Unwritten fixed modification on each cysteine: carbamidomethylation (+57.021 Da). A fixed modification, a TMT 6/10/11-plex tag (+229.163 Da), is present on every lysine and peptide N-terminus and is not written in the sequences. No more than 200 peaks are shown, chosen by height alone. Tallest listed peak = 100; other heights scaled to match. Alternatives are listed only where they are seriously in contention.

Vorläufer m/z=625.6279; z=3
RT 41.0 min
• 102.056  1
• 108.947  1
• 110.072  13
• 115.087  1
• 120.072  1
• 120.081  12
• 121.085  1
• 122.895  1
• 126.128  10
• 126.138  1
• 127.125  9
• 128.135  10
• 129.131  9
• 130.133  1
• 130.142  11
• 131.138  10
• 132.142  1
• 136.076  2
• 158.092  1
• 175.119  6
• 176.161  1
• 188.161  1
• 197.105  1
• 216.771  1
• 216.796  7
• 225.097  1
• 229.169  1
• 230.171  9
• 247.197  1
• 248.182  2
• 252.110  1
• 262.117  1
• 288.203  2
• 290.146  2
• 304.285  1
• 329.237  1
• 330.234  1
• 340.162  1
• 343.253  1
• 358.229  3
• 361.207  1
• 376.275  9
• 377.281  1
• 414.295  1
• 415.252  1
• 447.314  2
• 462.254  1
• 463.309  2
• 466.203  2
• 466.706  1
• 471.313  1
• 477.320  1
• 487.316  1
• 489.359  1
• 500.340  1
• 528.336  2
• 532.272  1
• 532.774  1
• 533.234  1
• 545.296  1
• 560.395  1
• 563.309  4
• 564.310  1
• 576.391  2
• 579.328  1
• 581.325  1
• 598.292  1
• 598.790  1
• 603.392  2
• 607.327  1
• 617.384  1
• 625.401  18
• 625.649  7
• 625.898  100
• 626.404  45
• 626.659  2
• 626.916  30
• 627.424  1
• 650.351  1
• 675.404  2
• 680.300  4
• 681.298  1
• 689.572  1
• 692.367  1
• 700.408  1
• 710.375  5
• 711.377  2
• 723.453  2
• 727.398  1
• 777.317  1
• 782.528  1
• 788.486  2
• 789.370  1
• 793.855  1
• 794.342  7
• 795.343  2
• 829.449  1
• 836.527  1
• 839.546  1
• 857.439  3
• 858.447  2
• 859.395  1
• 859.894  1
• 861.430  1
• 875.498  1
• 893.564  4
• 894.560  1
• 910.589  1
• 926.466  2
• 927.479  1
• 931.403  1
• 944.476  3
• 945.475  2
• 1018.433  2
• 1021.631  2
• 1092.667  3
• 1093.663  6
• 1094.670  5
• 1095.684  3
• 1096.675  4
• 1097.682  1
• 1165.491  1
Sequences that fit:
  MTTFFSHNFNEDR (99%)
Modifications: only the fixed ones; Monoisotopic mass: 1873.8620 Da; Mass error: -0.1 ppm; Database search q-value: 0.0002; From protein: Dmx-like 2 (Dmxl2, F1M3W5); Residues: 1692-1704; Precursor neutral mass: 1873.862 Da; Order not shown by the fragments: N10-E11
Peak assignments: 102.056 [immonium E] | 110.072 [immonium H] | 120.081 [immonium F] | 121.085 [immonium F M+1] | 126.128 [tag reporter] | 127.125 [tag reporter] | 128.135 [tag reporter] | 129.131 [tag reporter] | 130.133 [tag reporter] | 130.142 [tag reporter] | 131.138 [tag reporter] | 132.142 [tag reporter M+1] | 158.092 [y1-NH3+] | 175.119 [y1+] | 197.105 [internal SH-CO] | 225.097 [internal SH] | 230.171 [tag ion] | 252.110 [internal HN] | 262.117 [internal NF] | 290.146 [y2+] | 361.207 [b1+] | 462.254 [b2+] | 466.203 [y7++] | 466.706 [y7++ M+1] | 532.272 [b7-H2O++] | 533.234 [y4+] | 545.296 [b3-H2O+] | 563.309 [b3+] | 564.310 [b3+ M+1] | 598.292 [b8++] | 598.790 [b8++ M+1] | 680.300 [y5+] | 681.298 [y5+ M+1] | 692.367 [b4-H2O+] | 710.375 [b4+] | 711.377 [b4+ M+1] | 777.317 [y6-NH3+] | 794.342 [y6+] | 795.343 [y6+ M+1] | 829.449 [a5+] | 857.439 [b5+] | 858.447 [b5+ M+1] | 926.466 [b6-H2O+] | 931.403 [y7+] | 944.476 [b6+] | 945.475 [b6+ M+1] | 1018.433 [y8+] | 1165.491 [y9+]

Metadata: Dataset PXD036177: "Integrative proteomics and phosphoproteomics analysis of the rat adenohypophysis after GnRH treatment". The sample comes from Rattus norvegicus. The sample: material: adenohypophysis; multiplexed conditions: negative control and GnRH (gonadorelin) treated. The proteins had been digested by trypsin. Acquired on Q Exactive HF with HCD.